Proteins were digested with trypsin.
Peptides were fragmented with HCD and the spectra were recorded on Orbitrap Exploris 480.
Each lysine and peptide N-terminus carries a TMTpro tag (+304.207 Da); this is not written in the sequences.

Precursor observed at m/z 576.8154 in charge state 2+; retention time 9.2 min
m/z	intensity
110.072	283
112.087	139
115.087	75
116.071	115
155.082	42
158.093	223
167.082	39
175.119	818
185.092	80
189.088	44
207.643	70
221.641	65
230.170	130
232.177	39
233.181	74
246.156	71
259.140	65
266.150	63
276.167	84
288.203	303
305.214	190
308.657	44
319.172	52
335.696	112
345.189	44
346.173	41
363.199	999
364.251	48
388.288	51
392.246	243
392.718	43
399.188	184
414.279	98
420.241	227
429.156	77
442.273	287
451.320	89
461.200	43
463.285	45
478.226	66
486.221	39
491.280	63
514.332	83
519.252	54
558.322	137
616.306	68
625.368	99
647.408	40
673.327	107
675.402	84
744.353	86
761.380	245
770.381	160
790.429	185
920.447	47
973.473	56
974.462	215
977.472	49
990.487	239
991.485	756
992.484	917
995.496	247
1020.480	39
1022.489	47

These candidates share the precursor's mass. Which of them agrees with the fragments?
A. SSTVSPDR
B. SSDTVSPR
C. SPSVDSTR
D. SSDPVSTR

C, that is, SPSVDSTR.

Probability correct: 99%
Peak identities:
m/z 112.087: immonium R-17
m/z 158.093: y1-17
m/z 175.119: y1
m/z 259.140: y2-17
m/z 276.167: y2
m/z 305.214: tag ion
m/z 345.189: y3-18
m/z 346.173: y3-17
m/z 363.199: y3
m/z 364.251: a1
m/z 392.246: b1
m/z 399.188: internal PSVD
m/z 461.200: y4-17
m/z 478.226: y4
m/z 486.221: internal PSVDS
m/z 558.322: b3-18
m/z 647.408: a4
m/z 675.402: b4
m/z 744.353: y7-17
m/z 761.380: y7
m/z 790.429: b5